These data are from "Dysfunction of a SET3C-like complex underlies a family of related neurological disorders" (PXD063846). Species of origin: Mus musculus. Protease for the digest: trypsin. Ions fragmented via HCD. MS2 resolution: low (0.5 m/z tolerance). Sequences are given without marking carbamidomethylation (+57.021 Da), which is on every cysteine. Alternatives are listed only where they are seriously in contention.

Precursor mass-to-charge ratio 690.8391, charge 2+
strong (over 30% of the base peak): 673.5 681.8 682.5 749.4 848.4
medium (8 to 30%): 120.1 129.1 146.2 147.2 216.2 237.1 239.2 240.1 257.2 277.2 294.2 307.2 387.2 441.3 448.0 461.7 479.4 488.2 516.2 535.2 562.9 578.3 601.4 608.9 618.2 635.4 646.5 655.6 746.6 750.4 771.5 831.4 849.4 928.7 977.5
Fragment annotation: 147.2 y1 +K; 294.2 y2 +F; 441.3 y3 +F; 578.3 y4 +H; 635.4 y5 +G; 749.4 y6 +N; 848.4 y7 +V; 977.5 y8 +E; 562.9 y9²⁺ +F; 257.2 b2 +QQ; 129.1 y1-H2O; 277.2 y2-NH3; 239.2 b2-H2O; 240.1 b2-NH3; 387.2 b3-NH3; 516.2 b4-NH3; 681.8 parent-H2O²⁺; 120.1 Imm-F; 750.4 y6+i; 849.4 y7+i
Assignment: QQFEVNGHFFK (confidence 99%)
Modifications: none; Chemical formula: C65H89N17O17; Precursor error: +1.0 ppm; Bonds covered: 9 of 10; Taxon: Mus musculus; Neutral mass: 1379.664 Da; Residues the ladder does not order: none